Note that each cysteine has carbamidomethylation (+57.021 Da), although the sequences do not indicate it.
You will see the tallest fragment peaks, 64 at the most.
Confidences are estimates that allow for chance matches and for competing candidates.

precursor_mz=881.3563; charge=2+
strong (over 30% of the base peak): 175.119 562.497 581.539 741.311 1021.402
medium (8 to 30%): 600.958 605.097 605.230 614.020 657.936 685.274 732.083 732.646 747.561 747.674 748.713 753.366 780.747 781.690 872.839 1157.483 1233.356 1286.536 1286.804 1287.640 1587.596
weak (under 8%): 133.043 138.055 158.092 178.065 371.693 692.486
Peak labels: 175.119 = y1; 741.311 = y6; 1157.483 = y10; 605.230 = b4; 1021.402 = b8; 1587.596 = b13; 158.092 = y1-NH3; 133.043 = a1; 872.839 = precursor-NH3++
Peptide call: CQCRPGFDGPHCDR
P(correct): 0.60

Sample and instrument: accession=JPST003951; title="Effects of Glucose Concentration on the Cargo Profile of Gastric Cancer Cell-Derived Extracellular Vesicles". The sample analysed here came from Mus musculus. Experimental condition: strain: GAN-KP gastric cancer cells; material: extracellular vesicles from conditioned medium. Proteins were proteolysed with trypsin. Note that the instrument was Q Exactive.